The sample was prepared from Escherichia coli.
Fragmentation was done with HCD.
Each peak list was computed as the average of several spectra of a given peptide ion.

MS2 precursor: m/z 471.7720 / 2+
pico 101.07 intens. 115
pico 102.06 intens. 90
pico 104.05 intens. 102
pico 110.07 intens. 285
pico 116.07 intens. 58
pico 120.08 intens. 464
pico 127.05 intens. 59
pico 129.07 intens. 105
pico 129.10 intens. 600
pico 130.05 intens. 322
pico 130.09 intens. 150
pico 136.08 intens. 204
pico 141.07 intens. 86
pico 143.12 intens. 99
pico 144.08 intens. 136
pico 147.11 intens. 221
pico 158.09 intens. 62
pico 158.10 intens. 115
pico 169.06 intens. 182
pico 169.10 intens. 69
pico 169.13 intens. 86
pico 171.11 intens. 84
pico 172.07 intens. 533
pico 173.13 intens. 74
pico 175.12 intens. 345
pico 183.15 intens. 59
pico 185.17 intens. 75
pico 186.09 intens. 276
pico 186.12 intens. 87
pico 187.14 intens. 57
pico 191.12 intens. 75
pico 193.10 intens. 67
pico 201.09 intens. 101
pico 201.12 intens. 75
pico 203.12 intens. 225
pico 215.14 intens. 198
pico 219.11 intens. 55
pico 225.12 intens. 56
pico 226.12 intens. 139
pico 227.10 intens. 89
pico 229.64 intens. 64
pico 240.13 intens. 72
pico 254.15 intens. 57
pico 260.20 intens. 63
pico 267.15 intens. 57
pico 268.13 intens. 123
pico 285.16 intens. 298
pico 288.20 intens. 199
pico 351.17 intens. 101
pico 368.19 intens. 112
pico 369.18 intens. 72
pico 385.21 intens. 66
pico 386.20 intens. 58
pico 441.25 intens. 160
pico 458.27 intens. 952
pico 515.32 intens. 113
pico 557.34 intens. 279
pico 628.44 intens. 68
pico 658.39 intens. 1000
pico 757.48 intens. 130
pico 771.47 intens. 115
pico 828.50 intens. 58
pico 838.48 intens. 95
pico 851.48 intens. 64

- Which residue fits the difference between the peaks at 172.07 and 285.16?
  Subtraction gives 113.09, which matches the residue mass of leucine or isoleucine (L/I) (113.08).

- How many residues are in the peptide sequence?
  Residue count: 9.

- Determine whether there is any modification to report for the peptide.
  Nope.

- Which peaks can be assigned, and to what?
  y1 +R at 175.12, y4 +PVS at 458.27, y4^2 at 229.64, y5 +V at 557.34, y6 +T at 658.39, y7 +L at 771.47, y8 +G at 828.50, b2 +NG at 172.07, b3 +L at 285.16, b4 +T at 386.20, y1-NH3 at 158.09, y4-NH3 at 441.25, b3-H2O at 267.15, b3-NH3 at 268.13, b4-H2O at 368.19, b4-NH3 at 369.18, a2 at 144.08, int. GL-CO at 143.12, int. GL at 171.11, int. TV-CO at 173.13, int. LT-CO at 187.14, int. TV at 201.12, int. LT at 215.14

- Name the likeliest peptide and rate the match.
  NGLTVPVSR
Conf.: 0.99

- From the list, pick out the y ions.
  y1, y4, y5, y6, y7 and y8.

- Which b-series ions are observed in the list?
  b2, b3 and b4.

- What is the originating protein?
  Transcriptional regulatory protein BtsR (btsR, P0AFT5), residues 219 to 227.